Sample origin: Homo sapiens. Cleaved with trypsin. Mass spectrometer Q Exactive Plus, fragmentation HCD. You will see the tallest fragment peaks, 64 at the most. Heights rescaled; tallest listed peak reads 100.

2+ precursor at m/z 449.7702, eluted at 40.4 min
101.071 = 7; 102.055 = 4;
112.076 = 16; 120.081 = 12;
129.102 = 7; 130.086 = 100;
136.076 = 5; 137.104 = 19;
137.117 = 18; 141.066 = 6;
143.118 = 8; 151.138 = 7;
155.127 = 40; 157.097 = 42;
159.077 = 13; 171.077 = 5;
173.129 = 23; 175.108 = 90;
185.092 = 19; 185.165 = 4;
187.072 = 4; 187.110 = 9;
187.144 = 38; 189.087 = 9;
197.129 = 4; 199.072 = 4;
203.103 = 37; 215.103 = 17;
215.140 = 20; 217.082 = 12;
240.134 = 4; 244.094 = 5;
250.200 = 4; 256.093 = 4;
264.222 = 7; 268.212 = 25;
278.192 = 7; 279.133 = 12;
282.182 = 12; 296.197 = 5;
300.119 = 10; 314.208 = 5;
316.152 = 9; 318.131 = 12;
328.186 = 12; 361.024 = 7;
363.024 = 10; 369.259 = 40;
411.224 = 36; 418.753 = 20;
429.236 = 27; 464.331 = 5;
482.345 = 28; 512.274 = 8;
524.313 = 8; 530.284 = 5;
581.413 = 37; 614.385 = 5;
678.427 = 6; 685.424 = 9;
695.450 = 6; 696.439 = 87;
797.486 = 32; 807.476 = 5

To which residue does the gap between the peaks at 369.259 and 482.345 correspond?
They sit 113.086 apart, and that matches leucine or isoleucine (L/I) (residue mass 113.084).

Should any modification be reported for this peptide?
Yes, the following: a heavy SILAC label on K8.

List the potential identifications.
{"TTDVLTIK(+8.01)": "99%"}

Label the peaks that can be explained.
137.117 (y1-H2O), 155.127 (y1), 175.108 (a2), 185.092 (b2-H2O), 187.110 (int(DV-CO)), 187.144 (int(LT-CO)), 189.087 (int(TD-CO)), 197.129 (int(LT-H2O)), 199.072 (int(TD-H2O)), 203.103 (b2), 215.103 (int(DV)), 215.140 (int(LT)), 217.082 (int(TD)), 250.200 (y2-H2O), 268.212 (y2), 296.197 (int(VLT-H2O)), 300.119 (b3-H2O), 314.208 (int(VLT)), 316.152 (int(TDV)), 318.131 (b3), 328.186 (int(DVL)), 369.259 (y3), 429.236 (int(TDVL)), 464.331 (y4-H2O), 482.345 (y4), 512.274 (b5-H2O), 530.284 (b5), 581.413 (y5), 678.427 (y6-H2O), 696.439 (y6), 797.486 (y7)

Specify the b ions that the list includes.
b2, b3 and b5.